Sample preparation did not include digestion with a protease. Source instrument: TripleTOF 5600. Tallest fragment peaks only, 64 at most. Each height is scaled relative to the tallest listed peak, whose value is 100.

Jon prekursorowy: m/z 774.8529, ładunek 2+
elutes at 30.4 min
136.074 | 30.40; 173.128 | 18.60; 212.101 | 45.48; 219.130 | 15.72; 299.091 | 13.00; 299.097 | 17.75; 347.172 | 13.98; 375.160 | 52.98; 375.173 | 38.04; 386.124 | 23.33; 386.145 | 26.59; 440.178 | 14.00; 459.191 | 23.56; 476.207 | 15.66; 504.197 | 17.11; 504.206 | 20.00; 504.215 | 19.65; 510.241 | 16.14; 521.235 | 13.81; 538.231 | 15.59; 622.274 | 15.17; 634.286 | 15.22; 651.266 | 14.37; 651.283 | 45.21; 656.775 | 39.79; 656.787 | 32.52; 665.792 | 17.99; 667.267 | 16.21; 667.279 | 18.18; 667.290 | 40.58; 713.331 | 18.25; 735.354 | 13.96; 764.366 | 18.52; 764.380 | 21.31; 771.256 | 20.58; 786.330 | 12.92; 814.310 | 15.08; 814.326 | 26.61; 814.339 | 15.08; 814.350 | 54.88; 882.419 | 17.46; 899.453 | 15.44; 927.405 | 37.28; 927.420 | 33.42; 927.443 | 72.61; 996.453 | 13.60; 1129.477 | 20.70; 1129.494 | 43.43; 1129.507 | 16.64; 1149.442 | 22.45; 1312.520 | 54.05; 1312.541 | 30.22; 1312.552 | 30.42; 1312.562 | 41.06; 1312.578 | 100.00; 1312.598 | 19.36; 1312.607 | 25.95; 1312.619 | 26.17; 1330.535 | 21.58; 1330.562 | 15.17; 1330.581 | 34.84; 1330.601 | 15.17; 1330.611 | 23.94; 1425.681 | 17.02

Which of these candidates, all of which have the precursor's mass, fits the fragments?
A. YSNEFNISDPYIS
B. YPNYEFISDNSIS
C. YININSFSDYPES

B

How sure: very high, 99%
Ions assigned: 375.160 b3, 651.283 int(PNYEF), 927.420 b7, 1312.552 b11-H2O, 136.074 Y immonium, 1129.477 b9, 504.206 int(PNYE), 764.366 int(PNYEFI), 882.419 y8, 667.267 b5, 510.241 a4, 219.130 y2, 538.231 b4, 622.274 y6, 1330.562 b11, 814.339 b6, 440.178 int(YEF), 347.172 a3, 735.354 y7, 996.453 b8-H2O